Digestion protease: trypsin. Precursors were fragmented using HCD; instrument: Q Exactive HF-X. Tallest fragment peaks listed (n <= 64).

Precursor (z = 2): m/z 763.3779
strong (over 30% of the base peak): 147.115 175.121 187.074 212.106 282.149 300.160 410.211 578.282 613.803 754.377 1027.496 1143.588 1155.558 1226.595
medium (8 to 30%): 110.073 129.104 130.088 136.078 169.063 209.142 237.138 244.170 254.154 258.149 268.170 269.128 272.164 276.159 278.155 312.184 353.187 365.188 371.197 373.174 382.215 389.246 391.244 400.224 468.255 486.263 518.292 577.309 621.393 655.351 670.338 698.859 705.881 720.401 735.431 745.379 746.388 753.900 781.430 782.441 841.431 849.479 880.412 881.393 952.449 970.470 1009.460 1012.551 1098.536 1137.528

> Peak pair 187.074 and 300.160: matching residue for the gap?
The spacing comes out at 113.086. That corresponds to leucine or isoleucine (L/I), residue mass 113.084.

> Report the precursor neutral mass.
1524.741 Da, i.e. (m/z − 1.00728) × 2.

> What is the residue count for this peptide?
14 residues in total.

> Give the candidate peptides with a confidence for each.
1. EGLAGAGEWHELEK (0.99)

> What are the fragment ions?
- 110.073: Imm-H
- 129.104: y1-H2O
- 130.088: y1-NH3
- 147.115: y1
- 169.063: b2-H2O
- 187.074: b2
- 258.149: y2-H2O
- 272.164: a3
- 276.159: y2
- 282.149: b3-H2O
- 300.160: b3
- 353.187: b4-H2O
- 371.197: b4
- 389.246: y3
- 410.211: b5-H2O
- 518.292: y4
- 578.282: y10^2+
- 613.803: y11^2+
- 655.351: y5
- 670.338: y12^2+
- 698.859: y13^2+
- 754.377: precursor-H2O^2+
- 841.431: y6
- 970.470: y7
- 1027.496: y8
- 1098.536: y9
- 1155.558: y10
- 1226.595: y11
Looks chimeric with: NPGIMYNNPIVHR (2+, m/z 762.90): y1 175.121, b2 212.106, b3 269.128, y2 312.184, b4 382.215, y5 621.393, y6 735.431, y7 849.479, y8 1012.551, y9 1143.588